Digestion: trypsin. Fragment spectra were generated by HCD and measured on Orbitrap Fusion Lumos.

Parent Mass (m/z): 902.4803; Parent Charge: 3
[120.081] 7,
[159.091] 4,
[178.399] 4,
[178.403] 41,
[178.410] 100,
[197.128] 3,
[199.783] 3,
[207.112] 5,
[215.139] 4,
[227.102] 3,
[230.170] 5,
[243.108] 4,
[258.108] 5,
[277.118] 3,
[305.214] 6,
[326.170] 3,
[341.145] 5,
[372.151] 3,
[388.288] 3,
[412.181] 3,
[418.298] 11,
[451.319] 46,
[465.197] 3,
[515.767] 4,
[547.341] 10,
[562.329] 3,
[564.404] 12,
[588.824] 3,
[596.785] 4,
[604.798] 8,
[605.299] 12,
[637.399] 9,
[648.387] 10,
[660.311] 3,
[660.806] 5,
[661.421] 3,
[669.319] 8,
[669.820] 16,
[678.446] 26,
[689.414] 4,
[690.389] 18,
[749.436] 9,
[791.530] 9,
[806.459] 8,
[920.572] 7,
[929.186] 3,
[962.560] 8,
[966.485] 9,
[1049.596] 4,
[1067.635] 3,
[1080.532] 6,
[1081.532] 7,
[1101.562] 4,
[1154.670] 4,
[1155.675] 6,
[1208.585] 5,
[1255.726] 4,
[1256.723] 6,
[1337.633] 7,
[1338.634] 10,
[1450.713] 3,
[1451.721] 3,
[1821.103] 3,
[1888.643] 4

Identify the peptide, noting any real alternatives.
[TMTpro]-IETTGC[Carbamidomethyl]NQEITSFEINLK[TMTpro]
Confidence: confident
Other candidates: -

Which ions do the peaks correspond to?
120.08  Imm-F
305.21  tag ion
372.15  int NQE
418.30  b1
451.32  y1
465.20  int TSFE
547.34  b2
564.40  y2
648.39  b3
661.42  y3-17
678.45  y3
749.44  b4
791.53  y4
806.46  b5
920.57  y5
966.49  b6
1067.64  y6
1080.53  b7
1081.53  b7 13C
1154.67  y7
1208.59  b8
1255.73  y8
1256.72  y8 13C
1337.63  b9
1338.63  b9 13C
1450.71  b10
1451.72  b10 13C

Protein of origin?
Queuine tRNA-ribosyltransferase accessory subunit 2 (QTRT2, Q9H974), residues 319 to 336.

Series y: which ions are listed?
y1, y2, y3, y4, y5, y6, y7 and y8.

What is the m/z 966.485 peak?
What appears at m/z 966.485 is b6, namely the first 6 residues (IETTGC), charge 1+.